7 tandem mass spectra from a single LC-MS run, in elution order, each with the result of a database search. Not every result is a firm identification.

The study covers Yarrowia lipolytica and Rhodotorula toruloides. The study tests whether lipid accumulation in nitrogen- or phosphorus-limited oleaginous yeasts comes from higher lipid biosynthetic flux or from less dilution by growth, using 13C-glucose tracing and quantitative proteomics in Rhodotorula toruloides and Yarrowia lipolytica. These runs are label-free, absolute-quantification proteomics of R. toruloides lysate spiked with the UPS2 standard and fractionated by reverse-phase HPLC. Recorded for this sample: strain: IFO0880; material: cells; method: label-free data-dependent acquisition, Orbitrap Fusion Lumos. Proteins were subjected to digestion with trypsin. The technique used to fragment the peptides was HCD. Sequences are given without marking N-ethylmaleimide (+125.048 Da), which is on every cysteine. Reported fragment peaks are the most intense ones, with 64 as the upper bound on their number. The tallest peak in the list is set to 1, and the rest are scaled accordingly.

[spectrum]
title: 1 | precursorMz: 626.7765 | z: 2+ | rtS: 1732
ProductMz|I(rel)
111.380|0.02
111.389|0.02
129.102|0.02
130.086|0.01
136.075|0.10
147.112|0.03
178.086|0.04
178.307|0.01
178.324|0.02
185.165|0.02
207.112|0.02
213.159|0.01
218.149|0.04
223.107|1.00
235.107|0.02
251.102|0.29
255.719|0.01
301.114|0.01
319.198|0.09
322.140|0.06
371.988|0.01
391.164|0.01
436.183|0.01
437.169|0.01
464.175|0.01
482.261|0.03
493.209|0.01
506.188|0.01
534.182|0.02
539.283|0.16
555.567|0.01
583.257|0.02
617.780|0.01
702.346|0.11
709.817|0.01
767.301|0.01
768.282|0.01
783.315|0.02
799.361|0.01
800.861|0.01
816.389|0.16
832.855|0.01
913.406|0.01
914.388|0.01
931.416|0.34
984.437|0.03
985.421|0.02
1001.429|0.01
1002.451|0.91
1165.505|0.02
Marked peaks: 147.112 = y1 +K, 218.149 = y2 +A, 319.198 = y3 +T, 482.261 = y4 +Y, 539.283 = y5 +G, 702.346 = y6 +Y, 816.389 = y7 +N, 931.416 = y8 +N[Deamidated], 1002.451 = y9 +A, 583.257 = y10^2 +Y, 251.102 = b2 +SY, 322.140 = b3 +A, 437.169 = b4 +N[Deamidated], 129.102 = y1-H2O, 130.086 = y1-NH3, 799.361 = y7-NH3, 913.406 = y8-H2O, 914.388 = y8-NH3, 984.437 = y9-H2O, 985.421 = y9-NH3, 534.182 = b5-NH3, 223.107 = a2, 207.112 = int. YA-CO, 235.107 = int. YA, 301.114 = int. AN[Deamidated]N, 464.175 = int. YAN[Deamidated]N, 136.075 = Imm-Y
Suggested sequence: SYAN[Deamidated]NYGYTAK
Match probability: 98%
Calculated mass: 1251.5408 Da; Cleavages seen: 10 of 10

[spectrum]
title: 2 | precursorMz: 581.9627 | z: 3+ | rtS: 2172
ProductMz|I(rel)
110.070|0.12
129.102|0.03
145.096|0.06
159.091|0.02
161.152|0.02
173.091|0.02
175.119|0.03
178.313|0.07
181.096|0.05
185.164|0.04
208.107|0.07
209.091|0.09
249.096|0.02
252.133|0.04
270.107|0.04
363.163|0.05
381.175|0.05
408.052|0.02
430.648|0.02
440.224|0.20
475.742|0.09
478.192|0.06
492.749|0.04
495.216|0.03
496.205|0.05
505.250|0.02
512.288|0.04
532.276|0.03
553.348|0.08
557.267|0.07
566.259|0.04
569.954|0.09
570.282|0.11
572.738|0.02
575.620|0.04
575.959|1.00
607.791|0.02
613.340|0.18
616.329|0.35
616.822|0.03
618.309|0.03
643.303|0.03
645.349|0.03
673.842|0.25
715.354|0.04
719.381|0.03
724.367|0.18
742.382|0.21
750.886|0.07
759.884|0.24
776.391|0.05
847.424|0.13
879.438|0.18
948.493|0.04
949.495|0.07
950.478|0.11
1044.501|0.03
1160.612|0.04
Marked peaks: 175.119 = y1 +R, 512.288 = y4 +AIH[Oxidation], 613.340 = y5 +T, 742.382 = y6 +E, 879.438 = y7 +H, 440.224 = y7^2, 950.478 = y8 +A, 475.742 = y8^2, 1160.612 = y10 +PL, 616.329 = y11^2 +A, 673.842 = y12^2 +D, 724.367 = y13^2 +T, 759.884 = y14^2 +A, 715.354 = y13-H2O^2, 750.886 = y14-H2O^2, 208.107 = b2-H2O, 209.091 = b2-NH3, 381.175 = b4-NH3, 495.216 = b5-H2O, 496.205 = b5-NH3, 566.259 = b6-H2O, 776.391 = b8-H2O, 847.424 = b9-H2O, 492.749 = b10-H2O^2, 557.267 = b11-H2O^2, 607.791 = b12-H2O^2, 575.959 = parent-H2O^3, 145.096 = int. AT-CO, 173.091 = int. AT, 110.070 = Imm-H
Suggested sequence: QPATDAPLAHETAIH[Oxidation]R
Match probability: 70%

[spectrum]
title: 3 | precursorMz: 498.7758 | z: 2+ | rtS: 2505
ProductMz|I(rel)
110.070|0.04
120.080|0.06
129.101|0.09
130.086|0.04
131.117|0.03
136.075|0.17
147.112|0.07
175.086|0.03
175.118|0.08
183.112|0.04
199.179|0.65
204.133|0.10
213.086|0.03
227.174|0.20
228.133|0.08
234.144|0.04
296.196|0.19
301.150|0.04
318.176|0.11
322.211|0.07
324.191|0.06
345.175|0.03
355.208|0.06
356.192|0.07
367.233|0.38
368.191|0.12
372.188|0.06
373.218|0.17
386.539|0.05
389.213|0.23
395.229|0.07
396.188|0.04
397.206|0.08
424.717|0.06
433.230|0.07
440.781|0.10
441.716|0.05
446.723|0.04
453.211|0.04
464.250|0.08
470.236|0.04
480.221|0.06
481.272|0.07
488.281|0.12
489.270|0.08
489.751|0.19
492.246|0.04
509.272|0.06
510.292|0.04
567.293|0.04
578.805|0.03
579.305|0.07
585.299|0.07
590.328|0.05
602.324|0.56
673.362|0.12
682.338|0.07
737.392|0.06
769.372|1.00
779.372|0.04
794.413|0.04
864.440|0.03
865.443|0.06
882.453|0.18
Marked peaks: 147.112 = y1 +K, 204.133 = y2 +G, 318.176 = y3 +N, 389.213 = y4 +A, 488.281 = y5 +V, 602.324 = y6 +N, 673.362 = y7 +A, 324.191 = b3 +LN[Ammonia-loss]L, 395.229 = b4 +A, 509.272 = b5 +N, 129.101 = y1-H2O, 130.086 = y1-NH3, 301.150 = y3-NH3, 372.188 = y4-NH3, 585.299 = y6-NH3, 492.246 = b5-NH3, 590.328 = b6-H2O, 183.112 = a2, 296.196 = a3, 367.233 = a4, 481.272 = a5, 356.192 = int. ANVA, 396.188 = int. N[Ammonia-loss]LAN
Suggested sequence: LN[Ammonia-loss]LANVANGK
Match probability: 55%

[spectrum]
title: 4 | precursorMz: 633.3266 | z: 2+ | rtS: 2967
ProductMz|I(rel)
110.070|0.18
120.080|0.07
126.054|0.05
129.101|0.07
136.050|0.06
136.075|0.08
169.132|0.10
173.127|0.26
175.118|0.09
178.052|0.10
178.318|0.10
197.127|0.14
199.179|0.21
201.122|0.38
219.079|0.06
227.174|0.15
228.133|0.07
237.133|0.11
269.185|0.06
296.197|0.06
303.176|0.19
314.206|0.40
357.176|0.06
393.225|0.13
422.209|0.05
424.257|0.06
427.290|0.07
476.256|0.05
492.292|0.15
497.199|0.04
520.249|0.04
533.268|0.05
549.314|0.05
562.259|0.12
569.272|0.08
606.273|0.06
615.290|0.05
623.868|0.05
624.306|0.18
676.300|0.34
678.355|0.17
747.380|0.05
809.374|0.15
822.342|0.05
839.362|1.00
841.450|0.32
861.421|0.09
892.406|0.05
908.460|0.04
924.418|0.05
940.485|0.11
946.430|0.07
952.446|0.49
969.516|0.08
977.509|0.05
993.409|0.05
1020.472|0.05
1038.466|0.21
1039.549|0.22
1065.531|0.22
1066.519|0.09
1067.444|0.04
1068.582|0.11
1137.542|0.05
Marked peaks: 175.118 = y1 +R, 303.176 = y2 +Q, 562.259 = y5 +SGD, 676.300 = y6 +N, 839.362 = y7 +Y, 952.446 = y8 +L, 1065.531 = y9 +L, 533.268 = y9^2, 201.122 = b2 +SL, 314.206 = b3 +L, 427.290 = b4 +L, 822.342 = y7-NH3, 296.197 = b3-H2O, 173.127 = a2, 199.179 = int. LL-CO, 227.174 = int. LL, 136.075 = Imm-Y
Suggested sequence: SLLLYNSGDQR
Match probability: 99%
Calculated mass: 1264.6412 Da; Cleavages seen: 7 of 10

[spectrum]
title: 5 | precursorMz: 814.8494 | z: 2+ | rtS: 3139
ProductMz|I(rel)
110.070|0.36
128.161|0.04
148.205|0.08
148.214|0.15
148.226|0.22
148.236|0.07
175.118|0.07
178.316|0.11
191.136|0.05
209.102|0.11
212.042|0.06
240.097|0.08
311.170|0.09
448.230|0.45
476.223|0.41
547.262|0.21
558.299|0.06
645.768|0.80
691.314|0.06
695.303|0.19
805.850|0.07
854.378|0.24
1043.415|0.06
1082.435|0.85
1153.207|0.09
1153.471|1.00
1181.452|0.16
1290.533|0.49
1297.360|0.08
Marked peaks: 175.118 = y1 +R, 448.230 = y4 +MAA, 691.314 = y6 +QD, 854.378 = y7 +Y, 1082.435 = y8 +C, 1153.471 = y9 +A, 1290.533 = y10 +H, 645.768 = y10^2, 695.303 = y11^2 +V, 240.097 = b3 +AD[Dehydrated]A, 476.223 = b5 +VH, 547.262 = b6 +A, 209.102 = int. HA, 110.070 = Imm-H
Suggested sequence: AD[Dehydrated]AVHACYQDMAAR
Match probability: 85%
Calculated mass: 1627.6871 Da; Cleavages seen: 8 of 13

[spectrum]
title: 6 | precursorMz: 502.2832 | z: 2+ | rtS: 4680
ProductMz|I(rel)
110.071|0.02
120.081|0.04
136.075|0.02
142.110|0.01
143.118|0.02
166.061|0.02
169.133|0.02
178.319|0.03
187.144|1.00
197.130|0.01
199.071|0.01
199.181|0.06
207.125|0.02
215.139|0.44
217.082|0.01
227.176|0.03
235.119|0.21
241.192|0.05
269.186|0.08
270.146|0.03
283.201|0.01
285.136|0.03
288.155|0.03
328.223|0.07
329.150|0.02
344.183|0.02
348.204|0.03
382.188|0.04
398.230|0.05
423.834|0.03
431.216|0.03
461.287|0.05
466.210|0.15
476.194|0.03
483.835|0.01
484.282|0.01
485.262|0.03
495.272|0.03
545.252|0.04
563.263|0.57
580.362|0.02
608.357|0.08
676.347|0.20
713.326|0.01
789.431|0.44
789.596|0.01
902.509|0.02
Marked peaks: 329.150 = y2 +FY, 466.210 = y3 +H, 563.263 = y4 +P, 676.347 = y5 +L, 789.431 = y6 +I, 902.509 = y7 +L, 215.139 = b2 +TL, 328.223 = b3 +I, 545.252 = y4-H2O, 197.130 = b2-H2O, 187.144 = a2, 199.181 = int. LI-CO, 207.125 = int. PH-CO, 227.176 = int. LI, 235.119 = int. PH, 285.136 = int. HF, 348.204 = int. LPH, 382.188 = int. PHF, 461.287 = int. ILPH, 495.272 = int. LPHF, 110.071 = Imm-H, 120.081 = Imm-F, 136.075 = Imm-Y
Suggested sequence: TLILPHFY
Match probability: 99%
Calculated mass: 1002.5539 Da; Cleavages seen: 6 of 7

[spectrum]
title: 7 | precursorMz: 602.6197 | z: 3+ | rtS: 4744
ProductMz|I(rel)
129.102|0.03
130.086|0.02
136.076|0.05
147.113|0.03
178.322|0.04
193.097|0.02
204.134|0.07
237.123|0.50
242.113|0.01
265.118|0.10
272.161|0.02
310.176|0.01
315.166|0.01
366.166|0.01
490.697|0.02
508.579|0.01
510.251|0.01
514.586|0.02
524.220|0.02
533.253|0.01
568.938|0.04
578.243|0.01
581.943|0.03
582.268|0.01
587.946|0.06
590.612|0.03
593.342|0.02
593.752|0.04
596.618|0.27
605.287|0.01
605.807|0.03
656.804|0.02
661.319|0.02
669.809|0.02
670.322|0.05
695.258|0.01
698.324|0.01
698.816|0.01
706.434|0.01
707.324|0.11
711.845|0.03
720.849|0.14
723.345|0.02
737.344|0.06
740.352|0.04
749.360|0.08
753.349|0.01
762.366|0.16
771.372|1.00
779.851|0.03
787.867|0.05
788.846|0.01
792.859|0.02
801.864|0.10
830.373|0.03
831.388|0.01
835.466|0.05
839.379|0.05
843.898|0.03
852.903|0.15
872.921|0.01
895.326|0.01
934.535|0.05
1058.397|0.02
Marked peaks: 147.113 = y1 +K, 204.134 = y2 +G, 533.253 = y5 +AEE, 670.322 = y12^2, 720.849 = y13^2 +T, 771.372 = y14^2 +T, 514.586 = y14^3, 852.903 = y15^2 +Y, 568.938 = y15^3, 265.118 = b2 +TY, 366.166 = b3 +T, 129.102 = y1-H2O, 130.086 = y1-NH3, 315.166 = y3-H2O, 661.319 = y12-H2O^2, 711.845 = y13-H2O^2, 762.366 = y14-H2O^2, 843.898 = y15-H2O^2, 237.123 = a2, 596.618 = parent-H2O^3, 136.076 = Imm-Y
Suggested sequence: TYTTEVISNILAEEGK with a calcium ion in place of two protons (+37.947 Da) (unlocalised)
Match probability: 40%